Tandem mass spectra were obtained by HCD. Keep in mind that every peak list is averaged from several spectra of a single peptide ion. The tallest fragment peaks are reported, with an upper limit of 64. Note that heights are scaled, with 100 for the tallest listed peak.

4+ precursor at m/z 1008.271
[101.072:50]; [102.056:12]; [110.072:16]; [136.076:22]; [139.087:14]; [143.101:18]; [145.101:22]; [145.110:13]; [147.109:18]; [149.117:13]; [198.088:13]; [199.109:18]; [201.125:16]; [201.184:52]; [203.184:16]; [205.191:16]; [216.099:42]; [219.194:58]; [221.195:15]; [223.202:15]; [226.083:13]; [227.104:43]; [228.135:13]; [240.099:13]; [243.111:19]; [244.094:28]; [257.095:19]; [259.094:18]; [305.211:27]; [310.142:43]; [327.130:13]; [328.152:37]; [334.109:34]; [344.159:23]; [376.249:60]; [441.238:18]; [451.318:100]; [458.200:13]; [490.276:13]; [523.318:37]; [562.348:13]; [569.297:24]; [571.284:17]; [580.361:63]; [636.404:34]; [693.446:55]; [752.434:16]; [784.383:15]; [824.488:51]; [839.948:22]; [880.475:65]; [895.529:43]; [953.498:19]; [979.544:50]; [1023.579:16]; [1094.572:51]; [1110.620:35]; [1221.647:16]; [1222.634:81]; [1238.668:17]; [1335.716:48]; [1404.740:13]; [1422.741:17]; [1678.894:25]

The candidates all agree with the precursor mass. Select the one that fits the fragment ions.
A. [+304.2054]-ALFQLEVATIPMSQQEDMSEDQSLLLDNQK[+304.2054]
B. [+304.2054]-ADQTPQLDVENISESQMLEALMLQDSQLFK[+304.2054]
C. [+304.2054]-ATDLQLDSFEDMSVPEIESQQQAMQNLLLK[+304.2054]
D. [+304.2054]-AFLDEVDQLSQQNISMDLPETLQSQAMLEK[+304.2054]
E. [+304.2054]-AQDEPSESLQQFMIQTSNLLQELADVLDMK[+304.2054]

D: [+304.2054]-AFLDEVDQLSQQNISMDLPETLQSQAMLEK[+304.2054]. In terms of matched b and y ions, the counts are 4 for A, 2 for B, 2 for C, 20 for D and 2 for E.

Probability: 0.99
What each peak is: {"y(1)+": 451.318, "b(8)+": 1222.634, "b(5)+": 880.475, "y(2)+": 580.361, "b(1)+": 376.249, "y(3)+": 693.446, "y(4)+": 824.488, "b(7)+": 1094.572, "immonium Q": 101.072, "b(6)+": 979.544, "b(9)+": 1335.716, "internal PET-H2O": 310.142, "y(5)+": 895.529, "internal PE": 227.104, "internal SQ": 216.099, "internal PET": 328.152, "b(2)+": 523.318, "y(7)+": 1110.620, "internal SMD": 334.109, "b(3)+": 636.404, "internal DQ": 244.094, "tag ion": 305.211, "b(12)+": 1678.894, "internal PETLQ": 569.297, "internal SQQ": 344.159, "y(12)++": 839.948, "internal QN": 243.111, "internal LPET": 441.238, "internal PE-CO": 199.109, "y(8)+": 1238.668, "b(10)+": 1422.741, "internal LS": 201.125, "y(8)-NH3+": 1221.647, "y(6)+": 1023.579, "internal NI": 228.135, "y(22)++": 1404.740, "internal SQ-H2O": 198.088, "y(2)-H2O+": 562.348, "internal SQQN": 458.200, "immonium E": 102.056}